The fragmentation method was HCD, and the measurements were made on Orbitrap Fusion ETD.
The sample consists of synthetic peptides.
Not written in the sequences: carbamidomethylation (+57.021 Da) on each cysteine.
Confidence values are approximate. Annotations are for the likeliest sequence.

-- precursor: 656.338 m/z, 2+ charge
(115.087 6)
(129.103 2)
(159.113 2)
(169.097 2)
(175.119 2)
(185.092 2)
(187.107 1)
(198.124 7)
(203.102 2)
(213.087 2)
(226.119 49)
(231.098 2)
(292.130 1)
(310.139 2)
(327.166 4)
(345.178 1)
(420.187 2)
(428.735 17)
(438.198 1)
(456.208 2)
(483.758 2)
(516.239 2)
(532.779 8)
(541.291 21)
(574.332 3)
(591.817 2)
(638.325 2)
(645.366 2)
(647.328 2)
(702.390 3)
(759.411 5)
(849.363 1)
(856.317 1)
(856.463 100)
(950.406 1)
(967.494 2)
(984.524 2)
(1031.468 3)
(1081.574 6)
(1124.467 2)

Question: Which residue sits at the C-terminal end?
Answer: Arginine (R)

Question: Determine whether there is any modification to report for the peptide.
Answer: The answer is no.

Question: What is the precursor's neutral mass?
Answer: In daltons, 1310.661, from (m/z − 1.00728) × 2.

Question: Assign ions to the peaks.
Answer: 175.119 is y(1) +R; 574.332 is y(5); 645.366 is y(6) +A; 702.390 is y(7) +G; 759.411 is y(8) +G; 856.463 is y(9) +P; 428.735 is y(9)++; 984.524 is y(10) +Q; 1081.574 is y(11) +P; 541.291 is y(11)++; 591.817 is y(12)++ +T; 231.098 is b(2) +ET; 456.208 is b(4) +PQ; 967.494 is y(10)-NH3; 483.758 is y(10)-H2O++; 532.779 is y(11)-NH3++; 213.087 is b(2)-H2O; 310.139 is b(3)-H2O; 438.198 is b(4)-H2O; 203.102 is a(2); 647.328 is precursor-H2O++; 198.124 is int PQ-CO; 226.119 is int PQ; 327.166 is int TPQ

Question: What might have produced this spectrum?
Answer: ETPQPGGASALQR 0.99

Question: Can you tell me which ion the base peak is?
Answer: The signal at m/z 856.463 is annotated y(9): the last 9 residues (PGGASALQR), charge 1+.

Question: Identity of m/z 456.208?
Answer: The annotation at m/z 456.208 is b(4), which stands for the first 4 residues (ETPQ), charge 1+.

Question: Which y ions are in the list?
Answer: y1, y5, y6, y7, y8, y9, y10, y11 and y12.